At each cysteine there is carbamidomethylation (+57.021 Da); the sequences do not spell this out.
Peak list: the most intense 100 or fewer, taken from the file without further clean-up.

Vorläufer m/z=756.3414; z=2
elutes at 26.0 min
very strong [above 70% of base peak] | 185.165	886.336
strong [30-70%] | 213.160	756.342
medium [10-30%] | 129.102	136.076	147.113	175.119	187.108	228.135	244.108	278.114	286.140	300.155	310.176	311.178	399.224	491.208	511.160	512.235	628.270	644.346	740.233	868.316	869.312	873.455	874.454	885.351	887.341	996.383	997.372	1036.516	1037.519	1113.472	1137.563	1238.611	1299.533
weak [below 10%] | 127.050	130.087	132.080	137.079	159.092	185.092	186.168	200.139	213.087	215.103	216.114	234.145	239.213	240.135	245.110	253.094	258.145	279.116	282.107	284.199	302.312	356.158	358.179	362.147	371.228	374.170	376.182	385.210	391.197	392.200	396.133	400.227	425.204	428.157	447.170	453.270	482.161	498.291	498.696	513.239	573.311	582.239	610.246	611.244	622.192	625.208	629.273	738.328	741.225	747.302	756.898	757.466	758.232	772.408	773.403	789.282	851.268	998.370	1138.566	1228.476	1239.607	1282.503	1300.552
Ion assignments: [(147.113, "y1 +K"), (376.182, "y3 +ND"), (491.208, "y4 +D"), (628.270, "y5 +H"), (885.351, "y7 +PC"), (1113.472, "y9 +VQ[Deamidated]"), (1228.476, "y10 +D"), (1299.533, "y11 +A"), (213.160, "b2 +VL"), (284.199, "b3 +A"), (399.224, "b4 +D"), (498.291, "b5 +V"), (129.102, "y1-H2O"), (130.087, "y1-NH3"), (358.179, "y3-H2O"), (868.316, "y7-NH3"), (996.383, "y8-H2O"), (997.372, "y8-NH3"), (498.696, "y8-H2O++"), (1282.503, "y11-NH3"), (185.165, "a2"), (371.228, "a4"), (756.342, "precursor++"), (286.140, "internal ADV"), (300.155, "internal LAD"), (482.161, "internal HDND"), (186.168, "a2 iso1"), (400.227, "b4 iso1"), (629.273, "y5 iso1"), (869.312, "y7-NH3 iso1"), (998.370, "y8-NH3 iso1")]
Top candidate: VLADVQ[Deamidated]PCHDNDK
Probability correct: 30%
Next best: other, probability 70%
Measured neutral mass: 1510.668 Da

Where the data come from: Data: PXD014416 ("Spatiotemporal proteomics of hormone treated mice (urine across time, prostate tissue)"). Source species: Mus musculus. Recorded for this sample: material: prostate; treatment: untreated; time: 8 weeks. Proteins were proteolysed with trypsin. The instrument in this experiment was Q Exactive; ions were fragmented by HCD.